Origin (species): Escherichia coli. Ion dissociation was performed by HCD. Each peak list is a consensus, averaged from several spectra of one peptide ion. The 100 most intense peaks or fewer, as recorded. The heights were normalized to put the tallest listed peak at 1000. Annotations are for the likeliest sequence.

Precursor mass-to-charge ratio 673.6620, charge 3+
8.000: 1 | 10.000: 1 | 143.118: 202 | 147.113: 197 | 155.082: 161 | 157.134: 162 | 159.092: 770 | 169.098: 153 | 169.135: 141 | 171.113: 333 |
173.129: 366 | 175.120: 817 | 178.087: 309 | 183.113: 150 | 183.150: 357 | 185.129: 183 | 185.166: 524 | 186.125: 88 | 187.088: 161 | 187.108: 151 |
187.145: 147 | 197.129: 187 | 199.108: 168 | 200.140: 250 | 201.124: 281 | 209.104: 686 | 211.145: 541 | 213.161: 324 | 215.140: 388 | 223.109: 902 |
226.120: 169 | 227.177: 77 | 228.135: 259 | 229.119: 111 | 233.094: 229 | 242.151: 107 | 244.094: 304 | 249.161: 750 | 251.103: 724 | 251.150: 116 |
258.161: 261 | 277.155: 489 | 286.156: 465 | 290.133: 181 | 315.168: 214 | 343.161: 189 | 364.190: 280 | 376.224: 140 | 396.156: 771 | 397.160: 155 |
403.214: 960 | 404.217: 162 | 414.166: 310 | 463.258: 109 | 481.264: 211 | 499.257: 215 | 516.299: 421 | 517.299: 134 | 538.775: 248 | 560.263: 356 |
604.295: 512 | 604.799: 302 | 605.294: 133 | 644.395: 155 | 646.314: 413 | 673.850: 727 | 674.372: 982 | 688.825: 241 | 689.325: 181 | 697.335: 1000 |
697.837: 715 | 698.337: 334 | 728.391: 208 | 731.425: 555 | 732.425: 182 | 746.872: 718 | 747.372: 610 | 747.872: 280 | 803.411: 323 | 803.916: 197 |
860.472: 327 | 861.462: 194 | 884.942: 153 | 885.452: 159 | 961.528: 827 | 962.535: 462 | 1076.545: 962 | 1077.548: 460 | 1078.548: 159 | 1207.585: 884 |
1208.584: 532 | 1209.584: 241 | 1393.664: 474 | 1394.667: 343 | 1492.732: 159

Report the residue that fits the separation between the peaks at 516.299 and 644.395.
The spacing comes out at 128.096. That corresponds to lysine (K), residue mass 128.095.

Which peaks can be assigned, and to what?
175.120 = y1 | 403.214 = y3 | 516.299 = y4 | 644.395 = y5 | 731.425 = y6 | 860.472 = y7 | 481.264 = y8++ | 1076.545 = y9 | 538.775 = y9++ | 1207.585 = y10 | 604.295 = y10++ | 1393.664 = y11 | 697.335 = y11++ | 1492.732 = y12 | 746.872 = y12++ | 803.411 = y13++ | 884.942 = y14++ | 251.103 = b2 | 414.166 = b3 | 688.825 = y11-NH3++ | 233.094 = b2-H2O | 396.156 = b3-H2O | 223.109 = a2 | 183.150 = LP-CO internal | 185.166 = IV-CO internal | 211.145 = LP internal | 213.161 = IV internal | 249.161 = YI-CO internal | 258.161 = VW-CO internal | 277.155 = YI internal | 286.156 = VW internal | 364.190 = SYI internal | 376.224 = YIV internal | 463.258 = SYIV internal | 159.092 = immonium W | 397.160 = b3-H2O 13C | 404.217 = y3 13C | 517.299 = y4 13C | 604.799 = y10++ 13C | 605.294 = y10++ 13C2 | 689.325 = y11-NH3++ 13C | 697.837 = y11++ 13C | 698.337 = y11++ 13C2 | 732.425 = y6 13C | 747.372 = y12++ 13C | 747.872 = y12++ 13C2 | 803.916 = y13++ 13C | 861.462 = y7 13C | 885.452 = y14++ 13C | 1077.548 = y9 13C | 1078.548 = y9 13C2 | 1208.584 = y10 13C | 1209.584 = y10 13C2 | 1394.667 = y11 13C

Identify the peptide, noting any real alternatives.
YSYIVWMDTESKLPMR
How sure: very strong
Other possibilities: none

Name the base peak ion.
m/z 697.335 = y11++; the last 11 residues (WMDTESKLPMR), charge 2+.

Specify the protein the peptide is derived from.
Sigma-E factor regulatory protein RseB (rseB, P0AFX9), residues 154 to 169.

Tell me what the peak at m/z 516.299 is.
For m/z 516.299, the assignment is y4: the last 4 residues (LPMR), charge 1+.